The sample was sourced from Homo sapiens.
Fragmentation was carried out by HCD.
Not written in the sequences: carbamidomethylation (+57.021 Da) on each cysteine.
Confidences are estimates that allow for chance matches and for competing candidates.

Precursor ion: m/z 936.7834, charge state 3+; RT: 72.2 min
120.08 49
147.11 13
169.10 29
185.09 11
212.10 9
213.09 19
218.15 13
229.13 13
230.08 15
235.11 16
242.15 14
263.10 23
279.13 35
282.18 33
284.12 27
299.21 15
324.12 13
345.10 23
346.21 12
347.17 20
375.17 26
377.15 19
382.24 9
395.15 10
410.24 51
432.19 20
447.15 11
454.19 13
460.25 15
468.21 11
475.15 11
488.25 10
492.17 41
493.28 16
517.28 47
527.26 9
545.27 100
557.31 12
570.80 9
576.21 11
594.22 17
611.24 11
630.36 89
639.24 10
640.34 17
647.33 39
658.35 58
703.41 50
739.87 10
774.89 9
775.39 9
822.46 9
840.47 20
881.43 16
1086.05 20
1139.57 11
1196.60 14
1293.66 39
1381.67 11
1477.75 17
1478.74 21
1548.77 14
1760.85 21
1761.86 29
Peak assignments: 410.24 = internal PALQ, 703.41 = y6+, 120.08 = F immonium, 492.17 = b4+, 1293.66 = y12+, 647.33 = y12++, 282.18 = internal PAL, 1761.86 = y17+ isotope, 284.12 = internal PDA, 345.10 = internal DND, 263.10 = b2+, 1478.74 = y14+ isotope, 1760.85 = y17+, 347.17 = internal FQA, 840.47 = y7+, 377.15 = b3+, 1477.75 = y14+, 493.28 = y4+, 235.11 = a2+, 460.25 = internal LFQA, 1196.60 = y11+, 1548.77 = y15+, 147.11 = y1+, 454.19 = internal PGPSD, 218.15 = y2+, 557.31 = internal PLFQA, 346.21 = y3+, 475.15 = b4-NH3+, 468.21 = internal PDAPS, 1139.57 = y10+, 611.24 = a5+, 639.24 = b5+, 775.39 = y15++ isotope, 774.89 = y15++
Peptide matches:
1. FDNDFPALQPDAPSPGPSDHPLFQAK | secure
Molecular formula: C128H182N32O40
Precursor mass error: +3.3 ppm
Bonds covered: 16 of 25
Source protein: Galactose-1-phosphate uridylyltransferase (GALT, P07902)
Organism: Homo sapiens
Measured neutral mass: 2807.328 Da
Residues the ladder does not order: F1-D2, P6-Q9, P10-D11, P13-S14, P17-D19, P21-L22